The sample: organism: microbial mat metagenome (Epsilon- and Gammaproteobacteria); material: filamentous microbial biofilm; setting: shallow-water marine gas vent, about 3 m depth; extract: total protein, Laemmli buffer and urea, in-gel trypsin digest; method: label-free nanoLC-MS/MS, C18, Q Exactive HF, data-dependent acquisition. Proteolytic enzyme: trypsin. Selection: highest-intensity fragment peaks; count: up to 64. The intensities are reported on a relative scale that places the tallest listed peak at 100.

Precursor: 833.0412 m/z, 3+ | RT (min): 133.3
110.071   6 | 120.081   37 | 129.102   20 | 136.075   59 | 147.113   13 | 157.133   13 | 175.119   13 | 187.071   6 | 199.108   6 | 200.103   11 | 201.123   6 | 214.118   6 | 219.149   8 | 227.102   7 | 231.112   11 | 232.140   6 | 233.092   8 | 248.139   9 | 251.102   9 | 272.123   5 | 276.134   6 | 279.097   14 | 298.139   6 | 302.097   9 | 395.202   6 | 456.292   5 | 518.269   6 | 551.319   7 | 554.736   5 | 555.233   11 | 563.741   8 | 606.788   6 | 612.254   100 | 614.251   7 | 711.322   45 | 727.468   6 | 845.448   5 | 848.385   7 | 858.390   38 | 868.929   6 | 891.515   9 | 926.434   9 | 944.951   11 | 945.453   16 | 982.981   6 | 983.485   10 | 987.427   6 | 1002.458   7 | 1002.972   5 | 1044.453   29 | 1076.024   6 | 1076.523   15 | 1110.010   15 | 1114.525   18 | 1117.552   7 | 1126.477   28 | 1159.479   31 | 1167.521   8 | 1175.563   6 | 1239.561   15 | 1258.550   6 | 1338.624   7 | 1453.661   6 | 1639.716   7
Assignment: YDNTDFRVDIVDGEFVGC[Carbamidomethyl]YGR
Certainty: 99%
Next best: none
PTMs: carbamidomethylation on C18
Chemical formula: C109H157N29O37S
Calculated monoisotopic mass: 2496.1016 Da
Precursor error: +0.1 ppm
Share of listed intensity explained: 67%
Stretches of unproven order: N3-T4, F6-D9
Assignments:
120.08 Imm-F
136.08 Imm-Y
175.12 y1
187.07 int(GE)
232.14 y2
251.10 a2
272.12 int(VDG)
279.10 b2
302.10 int(DGE)
395.20 y3
518.27 int(DFRV)
554.74 b9-H2O++
555.23 y4
563.74 b9++
612.25 y5
711.32 y6
858.39 y7
944.95 y16++
945.45 y16++ M+1
987.43 y8
1002.46 y17++
1044.45 y9
1110.01 y19++
1126.48 b9
1159.48 y10
1167.52 y20++
1239.56 b10
1258.55 y11
1338.62 b11
1453.66 b12
1639.72 b14